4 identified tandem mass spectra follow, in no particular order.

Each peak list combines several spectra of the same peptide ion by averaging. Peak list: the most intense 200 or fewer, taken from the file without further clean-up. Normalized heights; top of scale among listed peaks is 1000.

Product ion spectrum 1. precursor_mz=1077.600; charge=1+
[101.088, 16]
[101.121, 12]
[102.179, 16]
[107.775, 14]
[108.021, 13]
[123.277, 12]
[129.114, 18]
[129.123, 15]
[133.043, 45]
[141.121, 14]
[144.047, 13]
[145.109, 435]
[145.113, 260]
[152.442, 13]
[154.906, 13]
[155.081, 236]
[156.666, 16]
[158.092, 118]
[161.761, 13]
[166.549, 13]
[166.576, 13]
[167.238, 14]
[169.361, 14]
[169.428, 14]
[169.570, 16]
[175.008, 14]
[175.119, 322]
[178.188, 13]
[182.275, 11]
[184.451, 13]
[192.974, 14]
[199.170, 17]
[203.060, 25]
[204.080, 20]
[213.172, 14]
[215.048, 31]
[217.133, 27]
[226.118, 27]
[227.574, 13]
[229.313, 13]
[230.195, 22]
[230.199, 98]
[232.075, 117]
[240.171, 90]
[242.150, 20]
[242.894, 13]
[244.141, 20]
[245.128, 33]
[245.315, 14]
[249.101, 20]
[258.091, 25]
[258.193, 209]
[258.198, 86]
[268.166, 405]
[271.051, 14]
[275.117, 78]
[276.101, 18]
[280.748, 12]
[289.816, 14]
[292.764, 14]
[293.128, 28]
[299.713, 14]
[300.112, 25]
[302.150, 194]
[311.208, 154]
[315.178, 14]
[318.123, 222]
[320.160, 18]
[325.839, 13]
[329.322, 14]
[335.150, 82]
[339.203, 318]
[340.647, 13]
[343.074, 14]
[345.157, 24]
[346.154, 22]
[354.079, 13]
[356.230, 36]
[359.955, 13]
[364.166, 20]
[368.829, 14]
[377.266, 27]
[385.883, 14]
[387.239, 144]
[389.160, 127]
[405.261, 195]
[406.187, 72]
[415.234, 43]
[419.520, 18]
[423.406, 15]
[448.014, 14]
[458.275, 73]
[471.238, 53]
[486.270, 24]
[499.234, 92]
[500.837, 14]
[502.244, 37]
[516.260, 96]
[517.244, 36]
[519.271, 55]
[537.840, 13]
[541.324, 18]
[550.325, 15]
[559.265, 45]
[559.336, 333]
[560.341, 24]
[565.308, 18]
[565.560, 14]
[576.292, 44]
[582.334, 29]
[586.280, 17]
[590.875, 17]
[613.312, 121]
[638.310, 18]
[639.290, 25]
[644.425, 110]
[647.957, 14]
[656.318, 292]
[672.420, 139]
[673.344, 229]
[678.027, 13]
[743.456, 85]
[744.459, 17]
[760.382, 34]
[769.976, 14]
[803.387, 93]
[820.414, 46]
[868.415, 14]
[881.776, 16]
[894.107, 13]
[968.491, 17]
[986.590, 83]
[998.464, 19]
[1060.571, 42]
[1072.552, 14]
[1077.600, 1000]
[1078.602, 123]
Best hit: [+144.1021]-IFPGLAC[+57.0215]R - very strong
Peak labels: y1 = 175.12, y2 = 335.15, y3 = 406.19, y4 = 519.27, y5 = 576.29, y6 = 673.34, y7 = 820.41, b1 = 258.19, b2 = 405.26, b4 = 559.34, b5 = 672.42, b6 = 743.46, y4-NH3 = 502.24, y5-NH3 = 559.27, y6-NH3 = 656.32, y7-NH3 = 803.39, b4-H2O = 541.32, a1 = 230.20, a2 = 377.27, a5 = 644.43, p-NH3 = 1060.57, p = 1077.60, internal GLA = 242.15, internal PGL = 268.17, internal FPG = 302.15, internal PGLA = 339.20, internal LAC[+57.0215] = 345.16, internal FPGL = 415.23, internal PGLAC[+57.0215] = 499.23, imm R = 129.11, imm C(cam) = 133.04, tag ion = 145.11, b4 13C = 560.34, b6 13C = 744.46, p 13C = 1078.60

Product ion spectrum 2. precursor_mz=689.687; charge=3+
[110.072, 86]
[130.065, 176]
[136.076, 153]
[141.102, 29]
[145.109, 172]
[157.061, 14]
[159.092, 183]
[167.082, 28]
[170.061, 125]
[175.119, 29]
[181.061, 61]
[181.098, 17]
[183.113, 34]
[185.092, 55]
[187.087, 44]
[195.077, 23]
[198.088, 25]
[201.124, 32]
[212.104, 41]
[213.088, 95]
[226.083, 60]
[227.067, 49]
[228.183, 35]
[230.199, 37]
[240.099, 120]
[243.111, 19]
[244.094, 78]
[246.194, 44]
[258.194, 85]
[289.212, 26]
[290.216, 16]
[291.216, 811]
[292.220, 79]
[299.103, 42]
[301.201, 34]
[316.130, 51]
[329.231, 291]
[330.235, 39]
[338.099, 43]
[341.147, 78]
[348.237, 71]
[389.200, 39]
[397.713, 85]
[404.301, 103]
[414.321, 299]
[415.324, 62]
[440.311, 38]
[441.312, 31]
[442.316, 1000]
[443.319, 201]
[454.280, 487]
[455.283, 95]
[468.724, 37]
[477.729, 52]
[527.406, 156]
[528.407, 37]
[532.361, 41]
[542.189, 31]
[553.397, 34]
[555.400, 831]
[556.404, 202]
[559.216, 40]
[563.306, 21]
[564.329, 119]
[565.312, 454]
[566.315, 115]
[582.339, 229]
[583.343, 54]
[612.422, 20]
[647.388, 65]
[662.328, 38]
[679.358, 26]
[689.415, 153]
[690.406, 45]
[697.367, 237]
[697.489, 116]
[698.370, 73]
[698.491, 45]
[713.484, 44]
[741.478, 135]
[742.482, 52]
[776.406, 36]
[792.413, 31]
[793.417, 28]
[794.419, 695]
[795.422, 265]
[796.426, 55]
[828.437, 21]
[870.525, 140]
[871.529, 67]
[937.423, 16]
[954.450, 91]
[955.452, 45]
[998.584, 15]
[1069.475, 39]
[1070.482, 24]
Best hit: [+144.1021]-IALIWEQDC[+57.0215]PDQYK[+144.1021] - very strong
Peak labels: y1 = 291.22, y2 = 454.28, y3 = 582.34, y4 = 697.37, y5 = 794.42, y5^2 = 397.71, y6 = 954.45, y6^2 = 477.73, y7 = 1069.48, b1 = 258.19, b2 = 329.23, b3 = 442.32, b4 = 555.40, b5 = 741.48, b6 = 870.53, b7 = 998.58, y3-H2O = 564.33, y3-NH3 = 565.31, y4-H2O = 679.36, y5-H2O = 776.41, y5-NH3^2 = 389.20, y6-NH3 = 937.42, y6-H2O^2 = 468.72, a1 = 230.20, a3 = 414.32, a4 = 527.41, a5 = 713.48, internal PD-CO = 185.09, internal PD = 213.09, internal QD = 244.09, internal WE = 316.13, internal PDQ = 341.15, internal WEQD = 559.22, imm Y = 136.08, imm W = 159.09, tag ion = 145.11, y1 13C = 292.22, b2 13C = 330.24, a3 13C = 415.32, b3 13C = 443.32, y2 13C = 455.28, a4 13C = 528.41, b4 13C = 556.40, y3-NH3 13C = 566.32, y3 13C = 583.34, y4 13C = 698.37, b5 13C = 742.48, y5 13C = 795.42, y5 13C2 = 796.43, b6 13C = 871.53, y6 13C = 955.45, y7 13C = 1070.48

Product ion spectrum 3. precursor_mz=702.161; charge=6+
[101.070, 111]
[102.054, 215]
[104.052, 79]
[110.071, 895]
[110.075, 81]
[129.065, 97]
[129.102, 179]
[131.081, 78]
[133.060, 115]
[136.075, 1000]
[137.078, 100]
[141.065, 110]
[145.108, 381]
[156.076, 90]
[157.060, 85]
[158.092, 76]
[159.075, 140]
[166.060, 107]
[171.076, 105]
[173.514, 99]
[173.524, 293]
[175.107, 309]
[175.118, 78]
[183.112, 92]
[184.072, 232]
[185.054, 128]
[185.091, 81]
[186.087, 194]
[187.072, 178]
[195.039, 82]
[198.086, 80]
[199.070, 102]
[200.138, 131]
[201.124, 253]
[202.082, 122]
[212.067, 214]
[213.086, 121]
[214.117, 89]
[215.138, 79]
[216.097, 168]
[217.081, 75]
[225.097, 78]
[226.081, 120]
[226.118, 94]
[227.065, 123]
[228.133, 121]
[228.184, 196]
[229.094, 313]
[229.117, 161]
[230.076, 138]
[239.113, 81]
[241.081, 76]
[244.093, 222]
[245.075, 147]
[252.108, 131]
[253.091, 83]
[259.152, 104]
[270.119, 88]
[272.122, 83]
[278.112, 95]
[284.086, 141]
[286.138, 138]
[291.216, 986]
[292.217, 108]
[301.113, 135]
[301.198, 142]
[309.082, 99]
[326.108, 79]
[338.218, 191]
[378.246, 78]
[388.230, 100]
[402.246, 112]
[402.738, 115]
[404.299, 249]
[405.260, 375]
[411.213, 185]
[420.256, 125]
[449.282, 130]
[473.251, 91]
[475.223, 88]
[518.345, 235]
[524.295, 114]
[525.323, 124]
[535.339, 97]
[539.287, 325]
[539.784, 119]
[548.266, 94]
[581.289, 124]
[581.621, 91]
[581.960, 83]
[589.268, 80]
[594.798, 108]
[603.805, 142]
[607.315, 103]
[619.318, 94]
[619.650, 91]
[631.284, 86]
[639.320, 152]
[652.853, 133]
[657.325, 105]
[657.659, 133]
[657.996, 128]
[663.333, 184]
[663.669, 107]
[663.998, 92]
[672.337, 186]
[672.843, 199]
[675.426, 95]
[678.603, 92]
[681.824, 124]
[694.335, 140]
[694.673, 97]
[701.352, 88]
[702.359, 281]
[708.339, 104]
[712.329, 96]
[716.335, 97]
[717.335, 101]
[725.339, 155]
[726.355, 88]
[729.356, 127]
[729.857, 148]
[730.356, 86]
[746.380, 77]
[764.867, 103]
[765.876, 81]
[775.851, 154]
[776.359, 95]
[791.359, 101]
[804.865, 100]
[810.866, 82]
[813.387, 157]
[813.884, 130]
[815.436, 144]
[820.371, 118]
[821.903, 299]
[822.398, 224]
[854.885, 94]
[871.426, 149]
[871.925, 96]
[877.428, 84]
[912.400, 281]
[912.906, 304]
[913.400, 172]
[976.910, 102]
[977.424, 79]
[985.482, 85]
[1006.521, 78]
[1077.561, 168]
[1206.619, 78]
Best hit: [+144.1021]-HEIDSYDDRFQSADETGQDLVNANHEASDEVREK[+144.1021] - very strong
Peak labels: y1 = 291.22, y2 = 420.26, y4 = 675.43, y4^2 = 338.22, y5^2 = 402.74, y7 = 1006.52, y8 = 1077.56, y8^2 = 539.29, y9^2 = 603.81, y10^2 = 672.34, y11^2 = 729.36, y12^2 = 764.87, y13^2 = 821.90, y13^3 = 548.27, y14^2 = 871.43, y14^3 = 581.29, y16^2 = 985.48, y16^3 = 657.33, b2 = 411.21, b3 = 524.30, b4 = 639.32, b5 = 726.36, b11^2 = 775.85, b13^2 = 854.89, b14^2 = 912.40, b15^2 = 976.91, y2-H2O = 402.25, y9-H2O^2 = 594.80, y10-H2O^2 = 663.33, y13-NH3^2 = 813.39, b5-H2O = 708.34, internal SA-CO = 131.08, internal SA-H2O = 141.07, internal GQ-CO = 158.09, internal SA = 159.08, internal GQ = 186.09, internal AD = 187.07, internal QS-H2O = 198.09, internal ID-CO = 201.12, internal VN = 214.12, internal QS = 216.10, internal DE-CO = 217.08, internal DE-H2O = 227.07, internal ID = 229.12, internal QD = 244.09, internal DE = 245.08, internal NH = 252.11, internal GQD = 301.11, imm Q = 101.07, imm E = 102.05, imm H = 110.07, imm Y = 136.08, tag ion = 145.11, imm Y 13C = 137.08, y1 13C = 292.22, y8^2 13C = 539.78, y14^3 13C = 581.62, y14^3 13C2 = 581.96, y16^3 13C = 657.66, y16^3 13C2 = 658.00, y10^2 13C = 672.84, y11^2 13C = 729.86, y11^2 13C2 = 730.36, b11^2 13C = 776.36, y13-NH3^2 13C = 813.88, y13^2 13C = 822.40, y14^2 13C = 871.93, b14^2 13C = 912.91, b14^2 13C2 = 913.40, b15^2 13C = 977.42

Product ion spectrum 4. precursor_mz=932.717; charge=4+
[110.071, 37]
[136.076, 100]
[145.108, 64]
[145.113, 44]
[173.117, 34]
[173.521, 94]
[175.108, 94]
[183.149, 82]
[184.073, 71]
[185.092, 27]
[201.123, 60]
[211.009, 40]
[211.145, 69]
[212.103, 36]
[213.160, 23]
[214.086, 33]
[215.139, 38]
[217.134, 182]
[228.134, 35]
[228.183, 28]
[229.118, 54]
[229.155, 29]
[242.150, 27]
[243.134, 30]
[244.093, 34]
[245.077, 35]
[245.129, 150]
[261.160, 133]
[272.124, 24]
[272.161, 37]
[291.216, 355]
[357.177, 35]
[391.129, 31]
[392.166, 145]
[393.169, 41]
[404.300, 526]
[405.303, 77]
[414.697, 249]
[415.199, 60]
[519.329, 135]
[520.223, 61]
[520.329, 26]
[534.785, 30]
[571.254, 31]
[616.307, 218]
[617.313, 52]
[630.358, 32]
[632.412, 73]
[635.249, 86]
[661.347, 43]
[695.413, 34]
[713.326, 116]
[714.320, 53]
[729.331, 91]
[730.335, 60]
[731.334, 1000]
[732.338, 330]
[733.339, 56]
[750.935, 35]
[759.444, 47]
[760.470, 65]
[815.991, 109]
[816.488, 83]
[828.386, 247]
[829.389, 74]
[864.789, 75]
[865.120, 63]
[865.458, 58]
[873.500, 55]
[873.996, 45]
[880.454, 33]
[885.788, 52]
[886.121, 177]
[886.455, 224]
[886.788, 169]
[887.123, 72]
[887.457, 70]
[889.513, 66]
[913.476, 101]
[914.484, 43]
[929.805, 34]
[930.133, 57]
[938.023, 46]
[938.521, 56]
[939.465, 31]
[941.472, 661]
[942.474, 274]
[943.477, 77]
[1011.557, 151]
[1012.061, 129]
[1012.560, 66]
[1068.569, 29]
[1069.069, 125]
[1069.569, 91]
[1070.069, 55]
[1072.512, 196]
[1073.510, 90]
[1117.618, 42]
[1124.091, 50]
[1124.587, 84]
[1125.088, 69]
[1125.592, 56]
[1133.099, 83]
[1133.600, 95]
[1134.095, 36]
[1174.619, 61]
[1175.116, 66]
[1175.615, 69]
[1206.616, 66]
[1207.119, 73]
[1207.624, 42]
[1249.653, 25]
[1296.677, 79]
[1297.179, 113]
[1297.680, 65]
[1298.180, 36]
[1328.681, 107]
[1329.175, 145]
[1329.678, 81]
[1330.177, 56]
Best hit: [+144.1021]-IENDDPLMPFM[+15.9949]QDFEDIQK[+144.1021]DIEQLDIK[+144.1021] - very strong
Peak labels: y1 = 291.22, y2 = 404.30, y3 = 519.33, y4 = 632.41, y5 = 760.47, y6 = 889.51, y8 = 1117.62, y9^2 = 695.41, y10^2 = 759.44, y11^2 = 815.99, y12^2 = 873.50, y13^2 = 938.02, y14^2 = 1011.56, y15^2 = 1069.07, y16^2 = 1133.10, y17^2 = 1206.62, y19^2 = 1328.68, y19^3 = 886.12, y20^3 = 929.81, b4 = 616.31, b5 = 731.33, b6 = 828.39, b7 = 941.47, b8 = 1072.51, y10-NH3^2 = 750.94, y16-H2O^2 = 1124.09, y16-NH3^2 = 1124.59, y17-CH4SO^2 = 1174.62, y19-CH4SO^2 = 1296.68, b5-H2O = 713.33, a7 = 913.48, internal PL-CO = 183.15, internal DI-CO = 201.12, internal PL = 211.15, internal IE-CO = 215.14, internal LM-CO = 217.13, internal DI = 229.12, internal IQ = 242.15, internal IE = 243.13, internal EN = 244.09, internal ED = 245.08, internal LM = 245.13, internal DIQ = 357.18, internal M[+15.9949]QD = 391.13, internal PFM[+15.9949] = 392.17, internal PFM[+15.9949]Q = 520.22, internal K[+144.1021]DIE = 630.36, internal PFM[+15.9949]QD = 635.25, internal PLMPFM[+15.9949] = 733.34, tag ion = 145.11, internal PFM[+15.9949] 13C = 393.17, y2 13C = 405.30, y3 13C = 520.33, b4 13C = 617.31, b5-H2O 13C = 714.32, b5 13C = 732.34, y11^2 13C = 816.49, b6 13C = 829.39, y12^2 13C = 874.00, y19^3 13C = 886.46, y19^3 13C2 = 886.79, y19^3 13C3 = 887.12, a7 13C = 914.48, y20^3 13C = 930.13, y13^2 13C = 938.52, b7 13C = 942.47, b7 13C2 = 943.48, y14^2 13C = 1012.06, y14^2 13C2 = 1012.56, y15^2 13C = 1069.57, y15^2 13C2 = 1070.07, b8 13C = 1073.51, y16-NH3^2 13C = 1125.09, y16-NH3^2 13C2 = 1125.59, y16^2 13C = 1133.60, y16^2 13C2 = 1134.10, y17-CH4SO^2 13C = 1175.12, y17-CH4SO^2 13C2 = 1175.62, y17^2 13C = 1207.12, y17^2 13C2 = 1207.62, y19-CH4SO^2 13C = 1297.18, y19-CH4SO^2 13C2 = 1297.68, y19-CH4SO^2 13C3 = 1298.18, y19^2 13C = 1329.18, y19^2 13C2 = 1329.68, y19^2 13C3 = 1330.18

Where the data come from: Sample source (organism): Plasmodium falciparum. Fragmentation = HCD.